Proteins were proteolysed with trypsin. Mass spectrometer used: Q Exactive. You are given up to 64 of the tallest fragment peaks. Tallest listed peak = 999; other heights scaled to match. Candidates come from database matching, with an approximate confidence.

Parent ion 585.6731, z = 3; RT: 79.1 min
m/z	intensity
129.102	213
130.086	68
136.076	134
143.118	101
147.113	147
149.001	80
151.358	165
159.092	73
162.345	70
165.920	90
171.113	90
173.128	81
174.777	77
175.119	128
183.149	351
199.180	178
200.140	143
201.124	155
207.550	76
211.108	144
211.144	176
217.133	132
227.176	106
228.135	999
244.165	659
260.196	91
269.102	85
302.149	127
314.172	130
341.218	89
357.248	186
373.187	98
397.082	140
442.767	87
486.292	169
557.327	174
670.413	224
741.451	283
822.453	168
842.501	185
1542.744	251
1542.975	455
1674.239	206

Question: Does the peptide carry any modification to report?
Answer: Modifications to report: none.

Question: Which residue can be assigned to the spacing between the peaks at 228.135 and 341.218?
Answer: Gap of 113.083 observed, consistent with residue mass 113.084 for leucine or isoleucine (L/I).

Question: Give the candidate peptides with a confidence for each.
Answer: INIPFGASLTALAELPK (very high)

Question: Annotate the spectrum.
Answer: 129.102 y1-18, 130.086 y1-17, 147.113 y1, 173.128 int SL-28, 183.149 int IP-28, 200.140 a2, 201.124 int SL, 211.108 b2-17, 211.144 int IP, 228.135 b2, 244.165 y2, 302.149 int PFG, 314.172 int LAE, 341.218 b3, 357.248 y3, 373.187 int PFGA, 486.292 y4, 557.327 y5, 670.413 y6, 741.451 y7, 842.501 y8

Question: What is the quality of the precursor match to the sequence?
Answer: Against the calculated m/z of 585.6732, the error is -0.2 ppm.

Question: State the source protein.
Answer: EF-hand domain-containing protein (FUT82_03625, A0AAE6IRY4, Treponema phagedenis), residues 670 to 686 (not unique: other genes encoding it, 1).

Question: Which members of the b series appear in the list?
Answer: b2 and b3.